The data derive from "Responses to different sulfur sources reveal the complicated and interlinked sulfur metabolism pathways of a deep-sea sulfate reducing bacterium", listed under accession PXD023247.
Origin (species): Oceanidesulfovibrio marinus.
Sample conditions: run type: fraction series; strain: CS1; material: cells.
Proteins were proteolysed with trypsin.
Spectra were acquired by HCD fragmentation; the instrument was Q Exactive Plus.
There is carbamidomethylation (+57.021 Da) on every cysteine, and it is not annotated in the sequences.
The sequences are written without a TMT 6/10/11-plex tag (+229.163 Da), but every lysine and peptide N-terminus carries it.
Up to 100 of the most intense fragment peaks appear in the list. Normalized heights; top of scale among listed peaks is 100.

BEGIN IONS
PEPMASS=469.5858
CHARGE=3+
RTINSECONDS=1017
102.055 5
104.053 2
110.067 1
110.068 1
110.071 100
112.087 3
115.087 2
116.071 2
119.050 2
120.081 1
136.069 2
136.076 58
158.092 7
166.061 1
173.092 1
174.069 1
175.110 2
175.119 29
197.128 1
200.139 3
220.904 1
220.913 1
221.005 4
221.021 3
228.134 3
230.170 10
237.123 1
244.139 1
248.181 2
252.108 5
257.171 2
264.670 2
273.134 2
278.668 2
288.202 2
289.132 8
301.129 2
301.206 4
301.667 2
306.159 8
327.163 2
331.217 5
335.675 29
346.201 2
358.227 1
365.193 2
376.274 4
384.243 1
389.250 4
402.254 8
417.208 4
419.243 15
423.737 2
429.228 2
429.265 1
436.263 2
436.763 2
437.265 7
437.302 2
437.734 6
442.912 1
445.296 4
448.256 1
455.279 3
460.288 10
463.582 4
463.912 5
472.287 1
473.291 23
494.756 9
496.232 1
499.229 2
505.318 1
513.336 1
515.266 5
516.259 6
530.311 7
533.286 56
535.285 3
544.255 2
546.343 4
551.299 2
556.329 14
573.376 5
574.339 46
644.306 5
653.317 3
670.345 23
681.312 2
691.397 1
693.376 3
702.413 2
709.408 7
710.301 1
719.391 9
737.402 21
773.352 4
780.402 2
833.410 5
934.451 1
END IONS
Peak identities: 175.119 [y1], 306.159 [y2], 419.243 [y3], 533.286 [y4], 670.345 [y5], 335.675 [y5^2+], 833.410 [y6], 417.208 [y6^2+], 934.451 [y7], 301.206 [b1], 402.254 [b2], 473.291 [b3], 574.339 [b4], 737.402 [b5], 437.734 [b6^2+], 494.756 [b7^2+], 551.299 [b8^2+], 158.092 [y1-NH3], 289.132 [y2-NH3], 516.259 [y4-NH3], 653.317 [y5-NH3], 327.163 [y5-NH3^2+], 384.243 [b2-H2O], 455.279 [b3-H2O], 556.329 [b4-H2O], 719.391 [b5-H2O], 445.296 [a3], 546.343 [a4], 709.408 [a5], 463.582 [p-H2O^3+], 463.912 [p-NH3^3+], 173.092 [int(TA)], 200.139 [int(NI-CO)], 228.134 [int(NI)], 252.108 [int(HN)], 273.134 [int(YH-CO)], 301.129 [int(YH)], 365.193 [int(HNI)], 496.232 [int(HNIM)], 104.053 [Imm-M], 110.071 [Imm-H], 112.087 [Imm-R-NH3], 136.076 [Imm-Y], 230.170 [intact tag]
Possible identities: {"ATATYHNIMR": "confident, 99%"}
Theoretical neutral mass: 1405.7339 Da
Explained intensity: 80%
Bond coverage: 9 of 9
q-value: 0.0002
Protein: Flavin reductase family protein (DQK91_03870, A0A6P1ZL31)
Protein positions: 52-61
Protein's organism: Oceanidesulfovibrio marinus
Residues the ladder does not order: none